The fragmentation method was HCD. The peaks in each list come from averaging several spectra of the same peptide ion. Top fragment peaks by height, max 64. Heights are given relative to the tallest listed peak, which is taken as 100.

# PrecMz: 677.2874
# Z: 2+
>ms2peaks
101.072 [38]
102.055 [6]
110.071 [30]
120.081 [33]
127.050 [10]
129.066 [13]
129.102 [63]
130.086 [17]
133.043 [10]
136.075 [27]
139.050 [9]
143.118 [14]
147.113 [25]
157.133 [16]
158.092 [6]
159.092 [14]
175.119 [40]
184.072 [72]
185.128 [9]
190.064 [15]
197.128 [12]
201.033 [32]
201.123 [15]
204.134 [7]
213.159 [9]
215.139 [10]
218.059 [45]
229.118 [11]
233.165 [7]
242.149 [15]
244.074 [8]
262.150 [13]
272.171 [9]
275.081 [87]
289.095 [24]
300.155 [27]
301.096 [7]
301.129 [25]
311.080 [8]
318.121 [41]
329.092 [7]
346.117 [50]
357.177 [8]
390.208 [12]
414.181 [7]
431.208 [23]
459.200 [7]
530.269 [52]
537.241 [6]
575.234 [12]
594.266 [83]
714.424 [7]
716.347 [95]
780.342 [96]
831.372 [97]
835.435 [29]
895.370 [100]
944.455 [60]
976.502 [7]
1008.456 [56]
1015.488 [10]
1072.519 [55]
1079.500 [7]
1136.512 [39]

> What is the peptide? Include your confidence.
GC[Carbamidomethyl]GALDWGM[Oxidation]QSR
Confidence: 99%
Alternatives: none

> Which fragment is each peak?
| m/z | ion |
|---|---|
| 175.119 | y1 |
| 262.150 | y2 |
| 390.208 | y3 |
| 537.241 | y4 |
| 594.266 | y5 |
| 780.342 | y6 |
| 895.370 | y7 |
| 1008.456 | y8 |
| 1079.500 | y9 |
| 1136.512 | y10 |
| 218.059 | b2 |
| 275.081 | b3 |
| 346.117 | b4 |
| 459.200 | b5 |
| 158.092 | y1-NH3 |
| 530.269 | y5-CH4SO |
| 716.347 | y6-CH4SO |
| 831.372 | y7-CH4SO |
| 944.455 | y8-CH4SO |
| 1015.488 | y9-CH4SO |
| 1072.519 | y10-CH4SO |
| 190.064 | a2 |
| 318.121 | a4 |
| 431.208 | a5 |
| 242.149 | internal GAL |
| 289.095 | internal C[Carbamidomethyl]GA |
| 300.155 | internal ALD |
| 357.177 | internal GALD |
| 101.072 | Q immonium |
| 133.043 | C(cam) immonium |
| 159.092 | W immonium |

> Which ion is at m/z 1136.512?
Assignment for m/z 1136.512: y10, i.e. the last 10 residues (GALDWGMQSR), charge 1+.

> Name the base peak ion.
m/z 895.370 is y7: the last 7 residues (DWGMQSR), charge 1+.

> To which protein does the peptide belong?
3-hydroxy-5-phosphonooxypentane-2,4-dione thiolase (lsrF, P76143), residues 28 to 39.